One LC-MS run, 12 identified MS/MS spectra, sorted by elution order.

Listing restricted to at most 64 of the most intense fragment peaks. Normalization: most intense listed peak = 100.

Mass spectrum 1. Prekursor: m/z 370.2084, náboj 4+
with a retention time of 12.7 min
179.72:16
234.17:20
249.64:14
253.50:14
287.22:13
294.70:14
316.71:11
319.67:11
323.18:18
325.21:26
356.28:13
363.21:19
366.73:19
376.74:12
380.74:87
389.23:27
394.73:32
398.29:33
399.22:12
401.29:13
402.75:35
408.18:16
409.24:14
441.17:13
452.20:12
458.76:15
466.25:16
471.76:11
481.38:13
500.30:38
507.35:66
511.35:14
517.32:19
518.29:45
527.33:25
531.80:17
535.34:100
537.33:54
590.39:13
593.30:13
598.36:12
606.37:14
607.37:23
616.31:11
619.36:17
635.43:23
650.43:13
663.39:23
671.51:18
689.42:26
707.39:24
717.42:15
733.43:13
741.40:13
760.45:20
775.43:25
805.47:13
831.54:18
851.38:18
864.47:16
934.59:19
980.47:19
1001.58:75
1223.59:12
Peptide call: RLKHPQAEEIEK, highly likely
Peak labels:
internal-KHP: 363.21
b6^2: 380.74
b3: 398.29
b8-H2O^2: 471.76
y4: 518.29
b4: 535.34
b6: 760.45

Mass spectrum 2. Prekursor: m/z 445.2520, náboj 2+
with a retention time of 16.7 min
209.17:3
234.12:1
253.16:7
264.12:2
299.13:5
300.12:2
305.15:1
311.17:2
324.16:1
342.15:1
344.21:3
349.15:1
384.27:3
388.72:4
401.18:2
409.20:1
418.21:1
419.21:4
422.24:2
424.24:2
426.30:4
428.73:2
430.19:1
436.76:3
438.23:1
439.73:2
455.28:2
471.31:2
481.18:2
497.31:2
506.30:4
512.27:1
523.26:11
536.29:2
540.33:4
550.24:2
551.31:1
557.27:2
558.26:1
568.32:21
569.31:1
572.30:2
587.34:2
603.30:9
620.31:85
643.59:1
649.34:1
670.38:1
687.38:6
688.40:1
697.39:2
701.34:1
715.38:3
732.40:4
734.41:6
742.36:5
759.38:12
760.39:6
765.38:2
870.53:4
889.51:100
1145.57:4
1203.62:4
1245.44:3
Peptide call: LRPSNFR, almost certain
Peak labels:
b2-NH3: 253.16
internal-PSN: 299.13
y2-NH3: 305.15
internal-SNF: 349.15
y6^2: 388.72
y4: 523.26
b5: 568.32
y5: 620.31
b6-H2O: 697.39
b6: 715.38
y6-NH3: 759.38

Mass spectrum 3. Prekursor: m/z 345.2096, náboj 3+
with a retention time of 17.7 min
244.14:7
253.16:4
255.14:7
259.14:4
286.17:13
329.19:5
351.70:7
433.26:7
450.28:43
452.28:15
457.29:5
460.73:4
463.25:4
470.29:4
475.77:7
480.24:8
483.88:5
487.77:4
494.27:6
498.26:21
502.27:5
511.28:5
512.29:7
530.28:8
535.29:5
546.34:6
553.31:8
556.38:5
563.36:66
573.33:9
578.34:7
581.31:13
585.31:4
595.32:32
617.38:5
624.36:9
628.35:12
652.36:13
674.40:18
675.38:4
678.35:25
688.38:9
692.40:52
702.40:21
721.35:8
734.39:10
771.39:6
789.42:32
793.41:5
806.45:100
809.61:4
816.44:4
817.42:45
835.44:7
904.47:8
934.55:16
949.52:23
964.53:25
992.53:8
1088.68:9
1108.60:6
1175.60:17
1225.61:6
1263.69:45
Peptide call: VKNELFKR, almost certain
Peak labels:
y3-NH3: 433.26
y3: 450.28
y4-NH3: 546.34
y4: 563.36
y5-H2O: 674.40
y5-NH3: 675.38
y5: 692.40
y6-NH3: 789.42
y6: 806.45
y7: 934.55
Probably co-isolated: LASRPTRPPEPR, charge 4, m/z 344.95; its peaks: y4 498.26, y5 595.32, y8 949.52, y11 1263.69

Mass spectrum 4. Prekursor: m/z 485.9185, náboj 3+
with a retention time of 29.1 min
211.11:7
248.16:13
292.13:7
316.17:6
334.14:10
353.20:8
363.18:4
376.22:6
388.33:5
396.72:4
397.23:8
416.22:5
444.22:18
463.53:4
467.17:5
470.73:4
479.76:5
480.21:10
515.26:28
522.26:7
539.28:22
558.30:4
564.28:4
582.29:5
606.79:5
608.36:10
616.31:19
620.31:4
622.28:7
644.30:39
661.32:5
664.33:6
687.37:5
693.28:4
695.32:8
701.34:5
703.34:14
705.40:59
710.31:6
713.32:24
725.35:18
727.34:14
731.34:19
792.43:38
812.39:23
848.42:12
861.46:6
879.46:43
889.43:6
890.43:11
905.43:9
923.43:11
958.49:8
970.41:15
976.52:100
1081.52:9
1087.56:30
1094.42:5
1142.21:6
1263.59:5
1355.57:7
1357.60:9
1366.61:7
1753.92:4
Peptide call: TSYQPSSPGRFTK, highly likely
Peak labels:
y2: 248.16
internal-YQ: 292.13
b3-H2O: 334.14
y6^2: 353.20
y7^2: 396.72
y9-H2O^2: 479.76
b4: 480.21
b10-H2O^2: 522.26
y5: 608.36
y6: 705.40
y7: 792.43
y8-H2O: 861.46
y8: 879.46
y9: 976.52
y10-NH3: 1087.56
Probably co-isolated: SRAEAESWYQTK, charge 3, m/z 485.90; its peaks: b4 444.22, b5 515.26, y4 539.28, b6 644.30, b7 731.34

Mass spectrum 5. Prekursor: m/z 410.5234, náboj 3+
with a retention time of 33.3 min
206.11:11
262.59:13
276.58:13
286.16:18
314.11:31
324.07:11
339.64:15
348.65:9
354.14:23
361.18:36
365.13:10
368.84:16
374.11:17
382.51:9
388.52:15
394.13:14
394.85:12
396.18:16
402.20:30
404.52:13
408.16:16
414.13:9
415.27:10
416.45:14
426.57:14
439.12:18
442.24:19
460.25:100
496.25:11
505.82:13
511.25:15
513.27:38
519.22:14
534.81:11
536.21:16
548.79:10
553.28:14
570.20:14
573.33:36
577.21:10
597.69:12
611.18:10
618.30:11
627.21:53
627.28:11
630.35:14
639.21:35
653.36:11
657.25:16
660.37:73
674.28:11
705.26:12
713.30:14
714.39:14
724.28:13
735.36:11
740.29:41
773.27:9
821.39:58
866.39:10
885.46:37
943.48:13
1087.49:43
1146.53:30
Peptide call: (+42.01)-M(+15.99)ENHSIEGVR, highly likely
Peak labels:
p-H2O^3: 404.52
y4-H2O: 442.24
y4: 460.25
b9-H2O^2: 519.22
b4: 570.20
y5: 573.33
b5-H2O: 639.21
y6: 660.37

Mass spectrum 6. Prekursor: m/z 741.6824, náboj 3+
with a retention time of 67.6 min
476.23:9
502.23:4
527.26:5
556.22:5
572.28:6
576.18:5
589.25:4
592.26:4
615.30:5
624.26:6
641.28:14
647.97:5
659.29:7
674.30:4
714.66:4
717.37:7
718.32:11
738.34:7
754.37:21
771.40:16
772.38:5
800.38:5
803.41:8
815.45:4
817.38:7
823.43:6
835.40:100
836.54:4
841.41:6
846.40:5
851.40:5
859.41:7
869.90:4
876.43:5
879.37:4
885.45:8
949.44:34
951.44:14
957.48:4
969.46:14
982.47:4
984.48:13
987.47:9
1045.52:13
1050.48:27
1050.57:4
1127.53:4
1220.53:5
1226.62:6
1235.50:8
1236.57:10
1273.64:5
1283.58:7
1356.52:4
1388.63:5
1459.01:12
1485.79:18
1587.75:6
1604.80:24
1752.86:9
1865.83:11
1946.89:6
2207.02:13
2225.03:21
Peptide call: QLNSESLSQWTNPSTM(+15.99)ANAK, highly likely
Peak labels:
b5: 572.28
b6-H2O: 641.28
b6: 659.29
y12-NH3^2: 674.30
y7: 738.34
b7-H2O: 754.37
y8-CH4SO: 771.40
b7: 772.38
y8-H2O: 817.38
y8: 835.40
b8-H2O: 841.41
b8: 859.41
y9: 949.44
b9-H2O: 969.46
b9: 987.47
y10: 1050.48
y11: 1236.57
b12: 1388.63

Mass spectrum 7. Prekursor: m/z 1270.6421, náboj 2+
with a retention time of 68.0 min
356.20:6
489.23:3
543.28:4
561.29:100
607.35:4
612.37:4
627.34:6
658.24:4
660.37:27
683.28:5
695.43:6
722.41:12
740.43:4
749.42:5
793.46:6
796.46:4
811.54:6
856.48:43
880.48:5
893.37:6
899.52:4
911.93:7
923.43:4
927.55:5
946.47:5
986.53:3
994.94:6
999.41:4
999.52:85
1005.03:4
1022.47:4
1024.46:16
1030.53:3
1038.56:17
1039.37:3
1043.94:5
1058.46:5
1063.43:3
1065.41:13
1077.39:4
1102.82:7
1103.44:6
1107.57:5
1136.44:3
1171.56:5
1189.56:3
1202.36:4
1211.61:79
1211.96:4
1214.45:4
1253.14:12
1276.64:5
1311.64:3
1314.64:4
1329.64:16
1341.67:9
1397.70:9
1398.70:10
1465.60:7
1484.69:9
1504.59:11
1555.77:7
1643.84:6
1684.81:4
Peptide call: VVNAAIATASSASGEPEEPVVPSTTR, highly likely
Peak labels:
y5-H2O: 543.28
y5: 561.29
y6: 660.37
b8-H2O: 722.41
b8: 740.43
b9-H2O: 793.46
y8: 856.48
b10-H2O: 880.48
b12-H2O: 1038.56
y24^2: 1171.56
y11: 1211.61
b15-H2O: 1311.64
b15: 1329.64
y13: 1397.70
y13 iso1: 1398.70
b17: 1555.77
b18: 1684.81

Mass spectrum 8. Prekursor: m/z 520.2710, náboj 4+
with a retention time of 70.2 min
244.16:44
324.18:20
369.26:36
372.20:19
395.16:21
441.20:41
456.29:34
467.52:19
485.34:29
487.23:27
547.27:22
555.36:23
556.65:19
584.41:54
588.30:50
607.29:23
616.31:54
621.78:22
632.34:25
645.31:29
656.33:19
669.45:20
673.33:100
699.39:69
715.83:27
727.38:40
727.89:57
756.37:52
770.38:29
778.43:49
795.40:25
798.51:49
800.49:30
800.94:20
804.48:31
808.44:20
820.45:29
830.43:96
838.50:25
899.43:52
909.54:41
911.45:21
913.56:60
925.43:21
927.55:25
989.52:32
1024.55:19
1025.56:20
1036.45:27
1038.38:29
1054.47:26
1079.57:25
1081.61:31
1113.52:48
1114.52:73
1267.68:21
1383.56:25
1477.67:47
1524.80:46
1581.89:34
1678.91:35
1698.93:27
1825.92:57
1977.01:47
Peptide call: FSM(+15.99)PGFKGEGPEVDVKLPK, highly likely
Peak labels:
y2: 244.16
internal-PEVD: 441.20
y4: 485.34
y5: 584.41
internal-PGFKGE: 616.31
y7: 798.51
y8-H2O: 909.54
y8: 927.55
b10-H2O: 1036.45
b10: 1054.47
y10: 1081.61
y12: 1267.68
y15-H2O: 1581.89
y16-H2O: 1678.91
y17-H2O: 1825.92

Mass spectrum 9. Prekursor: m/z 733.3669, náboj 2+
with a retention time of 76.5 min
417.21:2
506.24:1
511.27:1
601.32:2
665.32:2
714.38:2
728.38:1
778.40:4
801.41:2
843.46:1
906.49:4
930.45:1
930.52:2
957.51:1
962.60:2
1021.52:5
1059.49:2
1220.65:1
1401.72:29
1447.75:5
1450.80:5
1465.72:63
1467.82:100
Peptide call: (-17.03)-QAYVDKLEELM(+15.99)K, highly likely
Peak labels:
y8^2: 511.27
y5: 665.32
y6: 778.40
b7: 801.41
y7: 906.49
b8: 930.45
y8: 1021.52
b9: 1059.49
p: 1465.72

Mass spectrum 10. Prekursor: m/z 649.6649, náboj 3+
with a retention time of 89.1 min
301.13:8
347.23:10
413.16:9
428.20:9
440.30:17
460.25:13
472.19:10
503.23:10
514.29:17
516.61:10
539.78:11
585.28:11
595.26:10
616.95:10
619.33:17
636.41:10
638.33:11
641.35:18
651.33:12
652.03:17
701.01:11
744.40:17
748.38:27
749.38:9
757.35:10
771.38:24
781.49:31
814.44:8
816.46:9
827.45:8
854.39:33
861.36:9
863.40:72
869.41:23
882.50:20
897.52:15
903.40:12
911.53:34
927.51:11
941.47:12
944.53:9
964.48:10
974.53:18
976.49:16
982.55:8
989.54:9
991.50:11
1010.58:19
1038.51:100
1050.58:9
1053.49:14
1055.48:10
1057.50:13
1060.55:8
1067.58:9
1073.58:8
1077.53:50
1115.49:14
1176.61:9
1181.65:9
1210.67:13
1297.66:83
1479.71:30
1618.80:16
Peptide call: LTDPTGWVTIDENTGSIK, highly likely
Peak labels:
y3: 347.23
b6: 585.28
y6: 619.33
y7: 748.38
b7: 771.38
y8: 863.40
y9: 976.49
y10: 1077.53
y11: 1176.61

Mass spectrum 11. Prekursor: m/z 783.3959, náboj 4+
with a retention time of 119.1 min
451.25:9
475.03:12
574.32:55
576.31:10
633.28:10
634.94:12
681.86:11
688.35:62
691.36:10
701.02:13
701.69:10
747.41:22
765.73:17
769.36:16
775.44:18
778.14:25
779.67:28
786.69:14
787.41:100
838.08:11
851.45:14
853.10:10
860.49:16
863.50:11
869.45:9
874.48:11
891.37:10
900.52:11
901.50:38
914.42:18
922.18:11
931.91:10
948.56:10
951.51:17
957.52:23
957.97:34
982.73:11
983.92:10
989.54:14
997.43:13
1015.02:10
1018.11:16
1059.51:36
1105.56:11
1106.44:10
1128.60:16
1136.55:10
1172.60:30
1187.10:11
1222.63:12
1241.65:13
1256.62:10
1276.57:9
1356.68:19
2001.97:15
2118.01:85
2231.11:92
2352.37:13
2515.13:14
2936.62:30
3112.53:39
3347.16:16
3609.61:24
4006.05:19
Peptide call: RYTLNVLEDLGDGQKANDDIIVNWVNR, highly likely
Peak labels:
y4: 574.32
y5: 688.35
b6: 747.41
y6: 787.41
b23^3: 853.10
b7: 860.49
y7: 900.52
b8: 989.54
b19^2: 1059.51
y9: 1128.60
b21^2: 1172.60
b19: 2118.01
b20: 2231.11

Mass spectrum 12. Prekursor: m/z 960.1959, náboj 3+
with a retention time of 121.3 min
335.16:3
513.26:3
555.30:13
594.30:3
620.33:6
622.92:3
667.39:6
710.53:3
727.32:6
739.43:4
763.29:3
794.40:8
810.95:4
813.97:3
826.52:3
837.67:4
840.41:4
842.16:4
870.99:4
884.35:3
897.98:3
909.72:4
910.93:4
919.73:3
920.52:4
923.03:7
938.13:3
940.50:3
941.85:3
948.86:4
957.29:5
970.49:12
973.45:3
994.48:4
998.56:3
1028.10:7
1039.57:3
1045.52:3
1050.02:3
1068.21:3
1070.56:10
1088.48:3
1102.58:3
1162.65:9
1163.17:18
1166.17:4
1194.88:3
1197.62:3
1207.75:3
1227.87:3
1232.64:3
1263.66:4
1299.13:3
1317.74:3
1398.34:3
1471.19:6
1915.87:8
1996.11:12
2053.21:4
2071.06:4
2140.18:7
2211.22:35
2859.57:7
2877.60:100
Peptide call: LLEAQIASGGVVDPVNSVFLPKDVALAR, highly likely
Peak labels:
b5: 555.30
b7: 739.43
y16^2: 870.99
y17^2: 920.52
b10: 940.50
y19^2: 998.56
b11: 1039.57
y23^2: 1162.65
y19: 1996.11
y21: 2140.18
y22: 2211.22

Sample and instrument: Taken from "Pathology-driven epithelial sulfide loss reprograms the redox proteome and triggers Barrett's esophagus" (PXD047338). Biological source: Homo sapiens. The study examines protein persulfidation and total proteome changes in esophageal epithelium across healthy squamous, reflux-exposed (GERD) and metaplastic (Barrett's esophagus) tissue from patients. Experimental models altering hydrogen sulfide levels are also used. Conditions of this sample: material: esophageal biopsy. Protein cleavage by trypsin. What were the spectra measured on? timsTOF Pro 2.